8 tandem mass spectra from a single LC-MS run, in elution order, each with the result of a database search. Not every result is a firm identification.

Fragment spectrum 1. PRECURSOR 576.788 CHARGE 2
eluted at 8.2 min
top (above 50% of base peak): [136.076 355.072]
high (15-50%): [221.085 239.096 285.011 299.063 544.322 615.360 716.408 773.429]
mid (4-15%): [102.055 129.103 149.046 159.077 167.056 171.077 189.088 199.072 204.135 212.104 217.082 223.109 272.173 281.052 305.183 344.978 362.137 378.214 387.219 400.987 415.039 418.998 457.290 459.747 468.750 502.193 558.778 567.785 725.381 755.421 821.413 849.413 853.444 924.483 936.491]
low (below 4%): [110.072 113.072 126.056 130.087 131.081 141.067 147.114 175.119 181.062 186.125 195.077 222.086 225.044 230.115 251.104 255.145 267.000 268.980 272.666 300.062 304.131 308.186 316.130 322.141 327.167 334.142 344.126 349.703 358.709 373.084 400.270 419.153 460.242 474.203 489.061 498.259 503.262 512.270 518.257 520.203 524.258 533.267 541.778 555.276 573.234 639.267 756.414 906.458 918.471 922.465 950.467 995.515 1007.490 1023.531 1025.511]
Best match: ESYGTASGKPR
Match confidence: 0.99
Matched intensity: 46% | Protein's organism: Saccharomyces cerevisiae | Precursor neutral mass: 1151.561 Da | Order taken from the database: none
Peaks accounted for:
y1+ 175.119
y2+ 272.173
y3+ 400.270
y4+ 457.290
y5+ 544.322
y5++ 272.666
y6+ 615.360
y6++ 308.186
y7+ 716.408
y7++ 358.709
y8+ 773.429
y8++ 387.219
y9+ 936.491
y9++ 468.750
y10+ 1023.531
y10++ 512.270
b2+ 217.082
y2-NH3+ 255.145
y7-H2O++ 349.703
y8-H2O+ 755.421
y8-NH3+ 756.414
y8-H2O++ 378.214
y9-H2O+ 918.471
y9-H2O++ 459.747
y9-NH3++ 460.242
y10-H2O++ 503.262
b2-H2O+ 199.072
b3-H2O+ 362.137
b4-H2O+ 419.153
b5-H2O+ 520.203
a1+ 102.055
a2+ 189.088
parent-H2O++ 567.785
int. GT-CO 131.081
int. GT-H2O 141.067
int. GT 159.077
int. GK 186.125
int. GTA-H2O 212.104
int. SY-CO 223.109
int. GTA 230.115
int. SY 251.104
int. YGT-H2O 304.131
int. YGT 322.141
imm. Y 136.076

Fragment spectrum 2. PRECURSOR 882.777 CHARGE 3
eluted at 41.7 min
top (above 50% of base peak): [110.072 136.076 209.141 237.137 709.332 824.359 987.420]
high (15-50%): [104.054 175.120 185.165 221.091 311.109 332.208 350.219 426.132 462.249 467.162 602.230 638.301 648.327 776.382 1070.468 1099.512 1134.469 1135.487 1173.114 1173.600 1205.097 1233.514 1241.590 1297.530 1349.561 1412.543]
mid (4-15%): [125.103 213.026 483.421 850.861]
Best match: HVIVTTGVGQHQM[+15.9949]WAAQHWTWR as its M+1 isotope
Match confidence: 0.80
Precursor neutral mass: 2645.309 Da (M+1 peak)
Peaks accounted for:
y1+ 175.120
y3+ 462.249
y4+ 648.327
y9+ 1241.590
y20++ 1205.097
b2+ 237.137
b3+ 350.219
b3-H2O+ 332.208
a2+ 209.141
imm. M 104.054
imm. H 110.072

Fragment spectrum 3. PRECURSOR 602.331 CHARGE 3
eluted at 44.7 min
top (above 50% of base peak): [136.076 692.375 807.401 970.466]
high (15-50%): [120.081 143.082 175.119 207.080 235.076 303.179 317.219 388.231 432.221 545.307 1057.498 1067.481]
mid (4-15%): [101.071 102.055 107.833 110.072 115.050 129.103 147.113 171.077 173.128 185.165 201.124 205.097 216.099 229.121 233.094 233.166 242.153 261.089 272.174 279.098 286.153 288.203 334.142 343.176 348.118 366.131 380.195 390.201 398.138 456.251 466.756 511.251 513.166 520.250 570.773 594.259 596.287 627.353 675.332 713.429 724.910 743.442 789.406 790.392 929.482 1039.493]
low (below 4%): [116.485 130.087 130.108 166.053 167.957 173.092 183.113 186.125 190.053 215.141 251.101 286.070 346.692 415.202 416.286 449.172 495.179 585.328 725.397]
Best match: not identified
Precursor neutral mass: 1803.971 Da

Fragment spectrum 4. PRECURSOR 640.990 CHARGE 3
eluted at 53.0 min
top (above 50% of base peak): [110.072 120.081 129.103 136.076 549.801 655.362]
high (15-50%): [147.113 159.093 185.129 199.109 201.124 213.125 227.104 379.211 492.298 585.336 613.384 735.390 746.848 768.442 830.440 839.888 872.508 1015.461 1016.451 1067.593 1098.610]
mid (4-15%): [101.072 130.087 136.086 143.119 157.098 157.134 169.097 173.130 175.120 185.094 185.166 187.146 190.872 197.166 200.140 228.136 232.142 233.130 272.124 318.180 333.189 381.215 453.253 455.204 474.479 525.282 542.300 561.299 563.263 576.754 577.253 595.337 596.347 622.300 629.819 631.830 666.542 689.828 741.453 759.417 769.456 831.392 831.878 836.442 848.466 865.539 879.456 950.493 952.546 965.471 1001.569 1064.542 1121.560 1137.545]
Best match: KLWNENDDHLYIFGR as its M+1 isotope
Match confidence: 0.99
Matched intensity: 33% | Protein's organism: Saccharomyces cerevisiae | Precursor neutral mass: 1919.948 Da (M+1 peak) | Order taken from the database: K1-L2, E5-D8
Peaks accounted for:
y1+ 175.120
y2+ 232.142
y3+ 379.211
y4+ 492.298
y5+ 655.362
y6+ 768.442
y7++ 453.253
y11++ 689.828
y12++ 746.848
y13++ 839.888
b8+ 1015.461
b9++ 576.754
b4-NH3+ 525.282
imm. H 110.072
imm. F 120.081
imm. Y 136.076
imm. W 159.093
b9++ iso1 577.253

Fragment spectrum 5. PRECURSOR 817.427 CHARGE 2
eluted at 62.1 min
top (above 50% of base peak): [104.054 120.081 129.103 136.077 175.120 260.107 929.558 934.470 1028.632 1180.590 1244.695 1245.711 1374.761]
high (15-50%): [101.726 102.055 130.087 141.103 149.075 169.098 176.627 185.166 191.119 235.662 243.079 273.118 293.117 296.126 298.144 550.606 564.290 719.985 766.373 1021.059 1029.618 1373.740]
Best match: MQESEVIPNAVFLR as its M+1 isotope
Match confidence: 0.85
Matched intensity: 39% | Protein's organism: Saccharomyces cerevisiae | Precursor neutral mass: 1632.839 Da (M+1 peak) | Order taken from the database: M1-Q2, S4-E5, I7-L13
Peaks accounted for:
y1+ 175.120
y8+ 929.558
y9+ 1028.632
y11+ 1244.695
y12+ 1373.740
b2+ 260.107
b2-NH3+ 243.079
imm. E 102.055
imm. M 104.054
imm. F 120.081

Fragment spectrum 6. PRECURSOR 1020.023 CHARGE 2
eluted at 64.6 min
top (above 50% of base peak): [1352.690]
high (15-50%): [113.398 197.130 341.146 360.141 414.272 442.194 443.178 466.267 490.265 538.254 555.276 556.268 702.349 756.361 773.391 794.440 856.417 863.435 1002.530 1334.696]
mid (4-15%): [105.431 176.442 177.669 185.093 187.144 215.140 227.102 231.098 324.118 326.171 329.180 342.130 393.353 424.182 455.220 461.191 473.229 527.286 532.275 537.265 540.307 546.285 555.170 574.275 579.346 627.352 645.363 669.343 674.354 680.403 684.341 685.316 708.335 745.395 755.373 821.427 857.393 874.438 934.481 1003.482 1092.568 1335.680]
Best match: ITEETIPYGTLIW[+31.9898]ATGNK
Match confidence: 0.90
Matched intensity: 40% | Protein's organism: Saccharomyces cerevisiae | Precursor neutral mass: 2038.031 Da | Order taken from the database: I1-T2, P7-Y8, G9-L11, A14-K18
Peaks accounted for:
y5+ 490.265
y6+ 708.335
y7+ 821.427
y10+ 1092.568
y12+ 1352.690
b2+ 215.140
b4+ 473.229
b5+ 574.275
y12-H2O+ 1334.696
y12-NH3+ 1335.680
b2-H2O+ 197.130
b3-H2O+ 326.171
b4-H2O+ 455.220
b5-H2O+ 556.268
b6-H2O+ 669.343
a2+ 187.144
int. TEE-H2O 342.130
int. TEE 360.141
int. TEET 461.191
int. PYGTL 532.275
int. PYGTLI 645.363

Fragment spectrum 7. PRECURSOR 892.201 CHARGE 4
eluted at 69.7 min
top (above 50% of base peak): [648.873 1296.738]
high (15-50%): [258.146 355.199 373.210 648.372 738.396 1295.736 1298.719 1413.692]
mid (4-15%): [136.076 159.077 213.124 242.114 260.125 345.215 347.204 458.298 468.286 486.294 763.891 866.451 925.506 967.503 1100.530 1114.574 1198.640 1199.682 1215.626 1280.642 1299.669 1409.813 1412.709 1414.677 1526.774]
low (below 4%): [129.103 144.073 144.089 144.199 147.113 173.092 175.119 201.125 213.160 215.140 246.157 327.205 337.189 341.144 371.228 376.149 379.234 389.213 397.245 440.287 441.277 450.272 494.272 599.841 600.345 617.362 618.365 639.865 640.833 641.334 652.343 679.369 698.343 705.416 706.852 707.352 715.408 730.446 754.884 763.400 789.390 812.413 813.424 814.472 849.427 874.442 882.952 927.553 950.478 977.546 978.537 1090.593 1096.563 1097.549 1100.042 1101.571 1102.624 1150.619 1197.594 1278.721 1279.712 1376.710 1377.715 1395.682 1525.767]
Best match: NAERPLMLPENVPYDITFENVTFGYHPDRK as its M+3 isotope
Match confidence: 0.30
Precursor neutral mass: 3564.775 Da (M+3 peak)
Peaks accounted for:
y1+ 147.113
y4++ 258.146
y5+ 652.343
y18++ 1100.042
b7+ 812.413
b8+ 925.506
y1-H2O+ 129.103
y20-H2O++ 1197.594
imm. Y 136.076
b7+ iso1 813.424

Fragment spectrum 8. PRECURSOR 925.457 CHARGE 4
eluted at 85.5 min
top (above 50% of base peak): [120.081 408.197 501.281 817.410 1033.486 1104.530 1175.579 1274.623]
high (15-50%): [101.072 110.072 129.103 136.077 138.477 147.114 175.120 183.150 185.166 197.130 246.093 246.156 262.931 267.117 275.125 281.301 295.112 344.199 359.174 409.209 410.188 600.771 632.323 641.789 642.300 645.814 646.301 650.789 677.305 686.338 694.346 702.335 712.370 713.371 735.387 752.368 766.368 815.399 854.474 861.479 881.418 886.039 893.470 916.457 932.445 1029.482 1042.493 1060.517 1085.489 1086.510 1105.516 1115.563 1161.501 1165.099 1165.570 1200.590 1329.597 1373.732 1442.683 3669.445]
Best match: HHQTYVNGFNTAVDQFQELSDLLAKEPSPAN[+0.9840]AR
Match confidence: 0.75
Other candidates: HHQTYVN[+0.9840]GFNTAVDQFQELSDLLAKEPSPANAR 0.05
Protein's organism: Saccharomyces cerevisiae | Precursor neutral mass: 3697.799 Da
Peaks accounted for, assuming the first:
y1+ 175.120
y2+ 246.156
y7+ 713.371
y14++ 735.387
y20++ 1115.563
y21++ 1165.099
y22++ 1200.590
b2+ 275.125
b6+ 766.368
b32+++ 1175.579
b11-NH3++ 641.789
b12-NH3++ 677.305
imm. Q 101.072
imm. H 110.072
imm. F 120.081
imm. Y 136.077

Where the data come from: The sample derives from Saccharomyces cerevisiae. Recorded for this sample: material: mitochondria; genotype: wild type; method: Orbitrap Exploris 480, DDA positive mode. Digested with trypsin. Ions fragmented via HCD.